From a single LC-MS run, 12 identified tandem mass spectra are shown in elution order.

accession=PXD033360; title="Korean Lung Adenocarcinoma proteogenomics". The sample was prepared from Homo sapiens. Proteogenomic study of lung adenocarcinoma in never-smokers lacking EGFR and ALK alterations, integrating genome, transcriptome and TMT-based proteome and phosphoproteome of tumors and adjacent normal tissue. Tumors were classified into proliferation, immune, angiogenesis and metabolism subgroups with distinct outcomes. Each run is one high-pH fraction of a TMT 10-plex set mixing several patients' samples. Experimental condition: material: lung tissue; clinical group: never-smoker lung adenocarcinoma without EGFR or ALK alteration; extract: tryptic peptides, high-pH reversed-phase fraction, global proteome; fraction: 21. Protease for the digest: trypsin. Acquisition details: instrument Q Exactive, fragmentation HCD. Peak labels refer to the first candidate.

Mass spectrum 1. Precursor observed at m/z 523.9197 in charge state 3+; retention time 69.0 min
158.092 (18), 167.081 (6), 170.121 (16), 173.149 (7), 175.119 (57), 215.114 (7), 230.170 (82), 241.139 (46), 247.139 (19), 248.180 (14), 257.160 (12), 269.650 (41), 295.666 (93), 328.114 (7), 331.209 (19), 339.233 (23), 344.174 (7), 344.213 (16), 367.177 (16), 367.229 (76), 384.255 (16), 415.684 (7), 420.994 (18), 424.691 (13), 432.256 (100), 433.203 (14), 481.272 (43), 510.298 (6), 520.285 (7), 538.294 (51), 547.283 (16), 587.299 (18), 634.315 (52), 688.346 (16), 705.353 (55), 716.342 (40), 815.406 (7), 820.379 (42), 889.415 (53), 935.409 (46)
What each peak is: 158.09: y1-17; 175.12: y1; 230.17: cleaved tag; 241.14: b2^2; 257.16: y2-17; 269.65: b3^2; 328.11: int PN(deam)D; 339.23: a1; 344.17: y7-18^2; 367.18: b5-17^2; 367.23: b1; 424.69: b6-17^2; 432.26: y4; 433.20: b6^2; 481.27: b2; 510.30: a3; 520.29: b3-18; 538.29: b3; 547.28: y5; 634.32: y6; 705.35: y7; 820.38: y8; 935.41: y9
Putative IDs:
* (tmt)-HNGPN(deam)DASDGTVR - 98%
Precursor mass error: -0.6 ppm
Backbone bonds with an ion: 10 of 12

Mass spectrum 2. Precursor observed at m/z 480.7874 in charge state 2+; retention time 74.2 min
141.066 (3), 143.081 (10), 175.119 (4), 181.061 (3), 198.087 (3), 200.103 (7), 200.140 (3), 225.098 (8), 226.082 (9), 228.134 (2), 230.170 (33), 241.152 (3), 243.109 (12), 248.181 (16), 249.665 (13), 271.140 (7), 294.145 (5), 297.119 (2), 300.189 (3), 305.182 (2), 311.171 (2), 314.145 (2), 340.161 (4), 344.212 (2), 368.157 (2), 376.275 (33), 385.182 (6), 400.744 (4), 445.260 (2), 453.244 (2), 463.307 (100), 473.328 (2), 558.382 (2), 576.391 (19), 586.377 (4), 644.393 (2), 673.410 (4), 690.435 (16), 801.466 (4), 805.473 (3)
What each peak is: 143.08: b2; 200.10: int AQ; 200.14: int NI-28; 228.13: int NI; 230.17: cleaved tag; 243.11: int QN; 271.14: b3; 314.15: int AQN; 368.16: b4-17; 376.28: y1; 385.18: b4; 400.74: y5-18^2; 463.31: y2; 558.38: y3-18; 576.39: y3; 673.41: y4-17; 690.44: y4; 801.47: y5-17
Putative IDs:
* AAQNISK(tmt) - 99%
Precursor mass error: -0.0 ppm
Backbone bonds with an ion: 5 of 6

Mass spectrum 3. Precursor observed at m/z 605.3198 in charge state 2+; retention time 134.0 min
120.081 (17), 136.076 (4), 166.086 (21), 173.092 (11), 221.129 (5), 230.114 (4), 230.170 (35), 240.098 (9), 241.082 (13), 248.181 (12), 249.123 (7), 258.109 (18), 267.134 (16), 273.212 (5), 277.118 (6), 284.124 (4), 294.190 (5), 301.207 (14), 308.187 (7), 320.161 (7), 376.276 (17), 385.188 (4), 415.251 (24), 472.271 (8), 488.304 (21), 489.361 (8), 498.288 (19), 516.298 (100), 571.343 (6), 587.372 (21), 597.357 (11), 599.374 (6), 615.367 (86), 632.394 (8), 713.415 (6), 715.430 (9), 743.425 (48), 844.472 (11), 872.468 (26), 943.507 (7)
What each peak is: 120.08: immonium F; 166.09: y1; 173.09: int AT; 230.11: int QE-28; 230.17: cleaved tag; 240.10: int QE-18; 249.12: y2-18; 258.11: int QE; 267.13: y2; 273.21: a1; 301.21: b1; 320.16: y3-18; 415.25: b2; 488.30: a3; 498.29: b3-18; 516.30: b3; 587.37: a4; 597.36: b4-18; 615.37: b4; 715.43: a5; 743.43: b5; 844.47: a6; 872.47: b6; 943.51: b7
Putative IDs:
* (tmt)-ANTVQEATF - 99%
Precursor mass error: +0.9 ppm
Backbone bonds with an ion: 8 of 8
Cleavage: one end was not made by the enzyme

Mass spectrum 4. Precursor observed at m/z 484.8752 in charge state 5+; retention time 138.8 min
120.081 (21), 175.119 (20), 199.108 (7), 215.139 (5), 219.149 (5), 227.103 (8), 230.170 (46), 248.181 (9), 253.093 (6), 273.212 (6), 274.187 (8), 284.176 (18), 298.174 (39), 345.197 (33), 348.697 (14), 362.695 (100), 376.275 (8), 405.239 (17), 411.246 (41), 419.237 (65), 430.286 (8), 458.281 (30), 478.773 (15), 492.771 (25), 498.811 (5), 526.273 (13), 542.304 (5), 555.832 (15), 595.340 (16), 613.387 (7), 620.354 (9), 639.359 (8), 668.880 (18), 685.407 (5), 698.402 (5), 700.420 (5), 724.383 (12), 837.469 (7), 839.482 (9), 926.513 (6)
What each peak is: 120.08: immonium F; 175.12: y1; 199.11: int PE-28; 227.10: int PE; 230.17: cleaved tag; 253.09: int DH; 274.19: y2; 298.17: b3^2; 345.20: b1; 362.70: b4^2; 411.25: y3; 419.24: b5^2; 430.29: a2; 458.28: b2; 492.77: b6^2; 498.81: y6^2; 526.27: y4; 542.30: b7^2; 555.83: y7^2; 595.34: b3; 620.35: y8^2; 639.36: y5; 668.88: y9^2; 698.40: int PENK(tmt); 700.42: int NK(tmt)LD; 724.38: b4; 837.47: b5; 839.48: y12-18^2; 926.51: int PENK(tmt)LD
Putative IDs:
* (tmt)-DIHELFVPENK(tmt)LDHVR at M+1 - 99%
Backbone bonds with an ion: 15 of 15

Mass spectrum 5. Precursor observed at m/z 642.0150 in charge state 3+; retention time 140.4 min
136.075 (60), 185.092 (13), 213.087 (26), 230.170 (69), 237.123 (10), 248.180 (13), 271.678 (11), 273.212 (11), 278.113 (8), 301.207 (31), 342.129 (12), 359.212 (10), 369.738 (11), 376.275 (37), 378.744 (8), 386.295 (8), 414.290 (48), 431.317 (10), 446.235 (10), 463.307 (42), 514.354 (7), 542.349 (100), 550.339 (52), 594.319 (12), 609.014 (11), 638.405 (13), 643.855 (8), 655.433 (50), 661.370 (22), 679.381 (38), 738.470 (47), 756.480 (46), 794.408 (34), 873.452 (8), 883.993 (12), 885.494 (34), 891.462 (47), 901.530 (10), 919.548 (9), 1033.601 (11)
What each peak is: 136.08: immonium Y; 185.09: int PD-28; 213.09: int PD; 230.17: cleaved tag; 273.21: a1; 278.11: int YN; 301.21: b1; 342.13: int PDE; 376.28: y1; 386.30: a2; 414.29: b2; 446.24: y6^2; 463.31: y2; 514.35: a3; 542.35: b3; 550.34: y3; 638.41: b4-17; 655.43: b4; 661.37: y4-18; 679.38: y4; 738.47: b5-18; 756.48: b5; 794.41: y5; 873.45: y6-18; 891.46: y6; 901.53: b6-18; 919.55: b6
Putative IDs:
* (tmt)-AIQLTYNPDESSK(tmt) - 90%
Precursor mass error: -6.4 ppm
Backbone bonds with an ion: 12 of 12

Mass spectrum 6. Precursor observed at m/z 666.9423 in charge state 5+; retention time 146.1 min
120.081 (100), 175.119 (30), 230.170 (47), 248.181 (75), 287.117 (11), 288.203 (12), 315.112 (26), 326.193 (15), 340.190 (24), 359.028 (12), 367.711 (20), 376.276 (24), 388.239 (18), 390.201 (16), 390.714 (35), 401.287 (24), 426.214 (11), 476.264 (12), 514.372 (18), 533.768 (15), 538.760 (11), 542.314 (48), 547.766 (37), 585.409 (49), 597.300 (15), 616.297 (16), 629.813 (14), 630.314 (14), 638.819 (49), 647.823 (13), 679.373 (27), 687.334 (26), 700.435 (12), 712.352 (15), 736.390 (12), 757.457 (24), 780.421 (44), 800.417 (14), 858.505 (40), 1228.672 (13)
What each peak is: 120.08: immonium F; 175.12: y1; 230.17: cleaved tag; 288.20: y2; 315.11: int PGC(cam); 340.19: b5^2; 388.24: b2; 390.71: b6^2; 401.29: y3; 514.37: y4; 538.76: b9-18^2; 542.31: b4; 547.77: b9^2; 585.41: y5; 597.30: b10^2; 638.82: b11-18^2; 647.82: b11^2; 679.37: b5; 700.44: y6; 712.35: b12-18^2; 757.46: y7; 780.42: b6; 858.51: y8
Putative IDs:
* (tmt)-ASPGHTPGC(cam)VTFVLNDHSM(ox)AFTGDALLIR at M+1 - 85%
Backbone bonds with an ion: 15 of 28

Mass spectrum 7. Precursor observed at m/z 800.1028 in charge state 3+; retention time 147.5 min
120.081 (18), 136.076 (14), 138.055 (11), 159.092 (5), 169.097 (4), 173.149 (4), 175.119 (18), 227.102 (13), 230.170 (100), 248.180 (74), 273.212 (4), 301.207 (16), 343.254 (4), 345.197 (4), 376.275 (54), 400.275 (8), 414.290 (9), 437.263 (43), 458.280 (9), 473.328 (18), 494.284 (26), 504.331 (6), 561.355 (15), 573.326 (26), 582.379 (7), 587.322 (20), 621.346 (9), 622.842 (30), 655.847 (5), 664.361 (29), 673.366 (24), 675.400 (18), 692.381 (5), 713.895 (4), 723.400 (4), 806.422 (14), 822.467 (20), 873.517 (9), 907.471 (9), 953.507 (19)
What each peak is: 120.08: immonium F; 159.09: immonium W; 230.17: cleaved tag; 376.28: y1; 437.26: b4^2; 494.28: b5^2; 504.33: y2; 561.36: y3; 587.32: b6^2; 622.84: b7^2; 664.36: b8-18^2; 673.37: b8^2; 675.40: y4; 713.90: b9-18^2; 822.47: y5; 873.52: b4; 953.51: y6
Putative IDs:
* (tmt)-K(tmt)GNDNWATVMFNGQK(tmt) at M+1 - 99%
Backbone bonds with an ion: 11 of 14

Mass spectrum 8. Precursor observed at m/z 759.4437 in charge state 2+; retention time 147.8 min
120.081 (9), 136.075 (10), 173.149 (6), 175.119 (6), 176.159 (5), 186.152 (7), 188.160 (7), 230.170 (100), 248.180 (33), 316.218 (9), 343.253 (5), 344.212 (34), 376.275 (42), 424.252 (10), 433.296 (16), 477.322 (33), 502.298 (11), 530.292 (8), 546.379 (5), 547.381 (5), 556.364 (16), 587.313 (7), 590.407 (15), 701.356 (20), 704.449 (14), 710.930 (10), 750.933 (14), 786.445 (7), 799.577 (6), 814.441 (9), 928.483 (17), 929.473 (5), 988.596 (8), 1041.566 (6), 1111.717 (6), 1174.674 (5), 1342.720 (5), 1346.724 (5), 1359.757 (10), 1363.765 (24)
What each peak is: 230.17: cleaved tag; 316.22: a1; 344.21: b1; 376.28: y1; 477.32: y2; 502.30: a2; 530.29: b2; 587.31: b3; 590.41: y3; 701.36: b4; 704.45: y4; 750.93: parent-17^2; 786.45: a5; 814.44: b5; 928.48: b6; 988.60: y7; 1041.57: b7; 1174.67: y8
Putative IDs:
* (tmt)-NWGNLNITK(tmt) - 99%
Precursor mass error: -2.6 ppm
Backbone bonds with an ion: 8 of 8
Cleavage: one end was not made by the enzyme

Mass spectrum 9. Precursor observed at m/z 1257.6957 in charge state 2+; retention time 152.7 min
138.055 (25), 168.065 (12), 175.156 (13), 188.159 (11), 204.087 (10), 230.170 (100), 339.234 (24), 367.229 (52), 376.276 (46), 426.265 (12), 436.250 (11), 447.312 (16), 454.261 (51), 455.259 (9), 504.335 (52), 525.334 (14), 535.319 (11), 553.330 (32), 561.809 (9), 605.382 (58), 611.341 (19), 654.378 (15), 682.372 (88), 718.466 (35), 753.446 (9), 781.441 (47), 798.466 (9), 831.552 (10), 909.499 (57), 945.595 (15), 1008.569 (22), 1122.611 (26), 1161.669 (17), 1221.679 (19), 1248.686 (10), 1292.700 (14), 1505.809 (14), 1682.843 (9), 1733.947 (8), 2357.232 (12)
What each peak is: 230.17: cleaved tag; 339.23: a1; 367.23: b1; 376.28: y1; 426.27: a2; 436.25: b2-18; 447.31: y2; 454.26: b2; 504.34: y3; 525.33: a3; 535.32: b3-18; 553.33: b3; 605.38: y4; 611.34: b9^2; 654.38: a4; 682.37: b4; 718.47: y5; 753.45: a5; 781.44: b5; 831.55: y6; 909.50: b6; 945.60: y7; 1008.57: b7; 1122.61: b8; 1161.67: y9; 1221.68: b9; 1248.69: parent-17^2; 1292.70: y10; 1505.81: y12; 1682.84: b13
Putative IDs:
* (tmt)-HSVEVQVNVMSENILTGAK(tmt) at M+1 - 99%
Backbone bonds with an ion: 17 of 18

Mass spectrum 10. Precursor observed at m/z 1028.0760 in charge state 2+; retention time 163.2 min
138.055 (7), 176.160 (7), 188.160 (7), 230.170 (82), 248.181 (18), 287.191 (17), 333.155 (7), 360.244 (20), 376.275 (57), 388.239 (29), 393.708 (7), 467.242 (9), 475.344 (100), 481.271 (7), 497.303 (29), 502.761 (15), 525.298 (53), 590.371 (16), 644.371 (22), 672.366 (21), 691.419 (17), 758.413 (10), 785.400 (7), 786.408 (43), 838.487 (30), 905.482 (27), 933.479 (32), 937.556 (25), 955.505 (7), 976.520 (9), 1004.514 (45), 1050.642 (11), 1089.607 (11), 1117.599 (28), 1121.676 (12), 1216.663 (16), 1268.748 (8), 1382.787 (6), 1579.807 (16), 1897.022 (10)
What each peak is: 230.17: cleaved tag; 287.19: b1; 333.16: int NFA; 360.24: a2; 376.28: y1; 388.24: b2; 475.34: y2; 497.30: a3; 502.76: b7^2; 525.30: b3; 590.37: y3; 644.37: a4; 672.37: b4; 691.42: y4; 758.41: a5; 786.41: b5; 838.49: y5; 905.48: a6; 933.48: b6; 937.56: y6; 976.52: a7; 1004.51: b7; 1050.64: y7; 1089.61: a8; 1117.60: b8; 1121.68: y8; 1216.66: b9; 1268.75: y9; 1382.79: y10; 1579.81: b12
Putative IDs:
* (tmt)-GTHFNFAIVFTDVK(tmt) at M+1 - 99%
Backbone bonds with an ion: 13 of 13

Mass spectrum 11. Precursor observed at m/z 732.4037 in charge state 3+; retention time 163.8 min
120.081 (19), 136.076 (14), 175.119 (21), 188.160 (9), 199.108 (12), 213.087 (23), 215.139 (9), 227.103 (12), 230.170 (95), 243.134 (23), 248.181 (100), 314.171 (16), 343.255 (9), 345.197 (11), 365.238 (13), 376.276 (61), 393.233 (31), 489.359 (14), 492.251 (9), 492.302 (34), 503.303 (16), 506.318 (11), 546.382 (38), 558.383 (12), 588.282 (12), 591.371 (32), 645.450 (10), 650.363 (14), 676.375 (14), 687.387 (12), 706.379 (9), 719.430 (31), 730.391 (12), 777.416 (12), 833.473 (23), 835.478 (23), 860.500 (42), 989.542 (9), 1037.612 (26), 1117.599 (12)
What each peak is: 230.17: cleaved tag; 376.28: y1; 489.36: y2; 492.25: b2; 546.38: y3; 645.45: y4; 676.38: b4; 777.42: b5
Putative IDs:
* (tmt)-MMLATEETSPDLVGIK(tmt) at M+2 - 90%
Backbone bonds with an ion: 7 of 15

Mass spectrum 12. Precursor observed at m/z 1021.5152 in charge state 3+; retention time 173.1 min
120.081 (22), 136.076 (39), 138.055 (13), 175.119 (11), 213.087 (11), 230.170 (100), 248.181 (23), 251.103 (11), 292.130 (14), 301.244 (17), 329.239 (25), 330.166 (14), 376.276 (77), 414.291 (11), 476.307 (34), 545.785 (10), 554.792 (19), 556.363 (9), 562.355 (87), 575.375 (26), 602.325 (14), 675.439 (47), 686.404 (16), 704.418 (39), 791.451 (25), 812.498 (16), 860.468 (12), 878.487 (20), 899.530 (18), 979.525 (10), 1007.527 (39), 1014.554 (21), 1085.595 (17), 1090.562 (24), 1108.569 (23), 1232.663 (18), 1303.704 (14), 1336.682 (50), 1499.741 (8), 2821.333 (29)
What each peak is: 120.08: immonium F; 136.08: immonium Y; 230.17: cleaved tag; 292.13: int YQ; 301.24: a1; 329.24: b1; 330.17: int TLD; 376.28: y1; 476.31: b2; 562.36: y2; 575.38: b3; 675.44: y3; 686.40: b4-18; 704.42: b4; 791.45: b5; 812.50: y4; 860.47: b6-18; 878.49: b6; 899.53: y5; 979.53: a7; 1007.53: b7; 1014.55: y6; 1085.60: y7; 1090.56: b8-18; 1108.57: b8; 1232.66: y8; 1303.70: y9; 1336.68: b10; 1499.74: b11
Putative IDs:
* (tmt)-VFVESSETLDYQMAFADSHLWK(tmt) at M+1 - 95%
* (tmt)-VFVESSETLDYQ(deam)MAFADSHLWK(tmt) - 5%
The extra dalton could be deamidation or an isotope peak.
Backbone bonds with an ion: 19 of 21